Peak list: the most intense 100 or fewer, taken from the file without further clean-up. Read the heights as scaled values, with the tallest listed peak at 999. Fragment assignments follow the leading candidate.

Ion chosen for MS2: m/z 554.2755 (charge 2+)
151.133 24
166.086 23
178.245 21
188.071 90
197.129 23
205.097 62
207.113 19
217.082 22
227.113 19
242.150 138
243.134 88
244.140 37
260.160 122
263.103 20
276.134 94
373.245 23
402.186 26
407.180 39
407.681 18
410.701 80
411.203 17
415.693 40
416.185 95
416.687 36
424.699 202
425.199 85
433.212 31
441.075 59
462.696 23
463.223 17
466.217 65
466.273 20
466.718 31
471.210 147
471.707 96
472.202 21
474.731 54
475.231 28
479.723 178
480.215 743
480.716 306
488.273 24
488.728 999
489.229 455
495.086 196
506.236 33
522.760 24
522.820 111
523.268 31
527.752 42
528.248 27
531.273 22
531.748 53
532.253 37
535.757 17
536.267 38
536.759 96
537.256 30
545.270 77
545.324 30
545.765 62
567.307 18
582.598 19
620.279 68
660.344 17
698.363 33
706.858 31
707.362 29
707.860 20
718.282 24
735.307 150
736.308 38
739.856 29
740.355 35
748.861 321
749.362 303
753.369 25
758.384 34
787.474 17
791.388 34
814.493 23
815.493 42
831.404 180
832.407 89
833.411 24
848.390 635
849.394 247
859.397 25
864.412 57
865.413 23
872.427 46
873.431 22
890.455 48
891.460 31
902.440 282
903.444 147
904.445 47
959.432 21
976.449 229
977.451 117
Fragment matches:
y2: 260.160
y3: 373.245
y4: 488.273
y7: 864.412
b4: 506.236
b5: 620.279
b6: 735.307
b7: 848.390
b7++: 424.699
b8: 976.449
b8++: 488.728
y2-H2O: 242.150
y2-NH3: 243.134
b2-NH3: 227.113
b6-NH3: 718.282
b7-H2O++: 415.693
b7-NH3++: 416.185
b8-H2O++: 479.723
b8-NH3++: 480.215
parent-H2O++: 545.270
parent-NH3++: 545.765
int FD: 263.103
y2-NH3 isotope: 244.140
b7-NH3++ isotope: 416.687
b7++ isotope: 425.199
b8-NH3++ isotope: 480.716
b8++ isotope: 489.229
b6 isotope: 736.308
b7 isotope: 849.394
y7 isotope: 865.413
b8 isotope: 977.451
Putative peptide: SRFDNDLQL
Reliability: almost certain
Chemical formula: C47H74N14O17; Error: +0.7 ppm; Intensity explained: 58%; Source protein: Ankyrin repeat domain-containing protein 13A (ANKRD13A, Q8IZ07)

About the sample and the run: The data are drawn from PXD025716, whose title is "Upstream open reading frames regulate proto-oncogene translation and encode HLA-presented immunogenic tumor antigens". Sample source (organism): Homo sapiens. Experimental condition: material: CD34-enriched hematopoietic progenitor cells from mobilized blood; clinical group: benign (no hematological malignancy); extract: HLA class I peptides (W6/32 immunoaffinity); method: nano-LC-MS/MS, Orbitrap Fusion Lumos, CID, positive. These are peptides measured without any protease digest. Spectra were acquired by CID fragmentation.